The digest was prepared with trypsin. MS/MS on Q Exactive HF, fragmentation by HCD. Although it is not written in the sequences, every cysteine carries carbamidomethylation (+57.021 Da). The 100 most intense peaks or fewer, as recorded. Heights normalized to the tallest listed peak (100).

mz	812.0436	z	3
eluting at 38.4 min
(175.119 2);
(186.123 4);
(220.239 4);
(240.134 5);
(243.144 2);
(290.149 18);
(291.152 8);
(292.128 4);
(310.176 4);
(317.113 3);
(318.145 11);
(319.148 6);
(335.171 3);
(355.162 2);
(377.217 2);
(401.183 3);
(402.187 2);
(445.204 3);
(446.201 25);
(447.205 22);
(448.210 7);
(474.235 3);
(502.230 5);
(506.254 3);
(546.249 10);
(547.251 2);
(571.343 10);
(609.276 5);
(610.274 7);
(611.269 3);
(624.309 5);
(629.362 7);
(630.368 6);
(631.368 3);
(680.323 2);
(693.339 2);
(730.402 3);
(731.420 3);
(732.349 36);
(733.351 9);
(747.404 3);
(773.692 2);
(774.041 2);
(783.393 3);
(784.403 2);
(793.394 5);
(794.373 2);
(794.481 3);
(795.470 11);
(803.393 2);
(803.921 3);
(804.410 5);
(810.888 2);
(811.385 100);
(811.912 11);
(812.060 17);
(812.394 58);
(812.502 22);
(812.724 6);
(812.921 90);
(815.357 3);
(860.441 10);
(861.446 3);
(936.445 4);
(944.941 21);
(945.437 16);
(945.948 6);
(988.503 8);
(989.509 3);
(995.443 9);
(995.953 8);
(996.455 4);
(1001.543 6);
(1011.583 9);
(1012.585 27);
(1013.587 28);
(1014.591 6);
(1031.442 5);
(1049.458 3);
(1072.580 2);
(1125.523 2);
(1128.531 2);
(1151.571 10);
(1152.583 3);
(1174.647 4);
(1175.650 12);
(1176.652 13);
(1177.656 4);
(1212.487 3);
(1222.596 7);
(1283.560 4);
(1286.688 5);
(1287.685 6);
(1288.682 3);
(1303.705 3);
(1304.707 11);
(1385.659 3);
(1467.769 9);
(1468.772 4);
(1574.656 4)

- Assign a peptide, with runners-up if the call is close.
  1. DSGGKTPGDFSYAYQKPEETTR 0.99

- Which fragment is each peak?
  y1: 175.119
int GGK: 243.144
b4: 317.113
y3: 377.217
b5: 445.204
y4: 506.254
b6: 546.249
b6 isotope: 547.251
y11²⁺: 693.339
y6: 732.349
y6 isotope: 733.351
b9: 815.357
y7: 860.441
y7 isotope: 861.446
y16-NH3²⁺: 936.445
y16²⁺: 944.941
y16²⁺ isotope: 945.437
y8: 988.503
y8 isotope: 989.509
b11-H2O: 1031.442
b11: 1049.458
y9: 1151.571
y9 isotope: 1152.583
y10: 1222.596
b13: 1283.560
y11: 1385.659
b15: 1574.656

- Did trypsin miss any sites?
  1 missed: after K5.

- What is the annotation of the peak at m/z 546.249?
  The peak at m/z 546.249 is the ion b6, which here means the first 6 residues (DSGGKT), charge 1+.

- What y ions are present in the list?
  y1, y3, y4, y6, y7, y8, y9, y10, y11 and y16.

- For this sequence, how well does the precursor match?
  Calculation gives m/z 812.0434, hence an error of +0.2 ppm.